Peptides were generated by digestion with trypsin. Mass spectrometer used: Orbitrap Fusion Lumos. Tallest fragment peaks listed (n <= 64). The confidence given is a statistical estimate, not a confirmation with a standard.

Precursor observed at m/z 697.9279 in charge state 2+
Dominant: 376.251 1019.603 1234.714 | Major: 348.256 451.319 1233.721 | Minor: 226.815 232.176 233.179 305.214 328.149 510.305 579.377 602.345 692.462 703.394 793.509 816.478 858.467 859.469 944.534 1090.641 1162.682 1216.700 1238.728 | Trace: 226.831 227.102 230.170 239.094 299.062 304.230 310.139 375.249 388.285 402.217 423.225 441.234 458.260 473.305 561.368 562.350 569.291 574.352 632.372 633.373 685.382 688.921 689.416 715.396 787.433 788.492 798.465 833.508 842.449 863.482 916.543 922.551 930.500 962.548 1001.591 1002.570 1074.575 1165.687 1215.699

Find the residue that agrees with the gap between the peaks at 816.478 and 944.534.
The separation is 128.056, consistent with glutamine (Q) at residue mass 128.059.

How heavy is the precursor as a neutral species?
1393.841 Da, i.e. (m/z − 1.00728) × 2.

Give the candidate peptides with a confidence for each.
1. [+304.2071]-APETLQK[+304.2071] (99%)

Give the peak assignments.
internal PE = 227.102 | cleaved tag = 305.214 | internal PET-H2O = 310.139 | internal PET = 328.149 | a1 = 348.256 | b1 = 376.251 | internal PETL = 441.234 | y1 = 451.319 | b2 = 473.305 | y6(2+) = 510.305 | y2-H2O = 561.368 | y2-NH3 = 562.350 | internal PETLQ = 569.291 | a3 = 574.352 | y2 = 579.377 | b3 = 602.345 | b4-H2O = 685.382 | p-H2O(2+) = 688.921 | p-NH3(2+) = 689.416 | y3 = 692.462 | b4 = 703.394 | y4 = 793.509 | b5-H2O = 798.465 | b5 = 816.478 | a6 = 916.543 | y5 = 922.551 | b6 = 944.534 | y6-H2O = 1001.591 | y6-NH3 = 1002.570 | y6 = 1019.603

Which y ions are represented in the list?
y1, y2, y3, y4, y5 and y6.

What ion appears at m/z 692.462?
The annotation at m/z 692.462 is y3, which stands for the last 3 residues (LQK), charge 1+.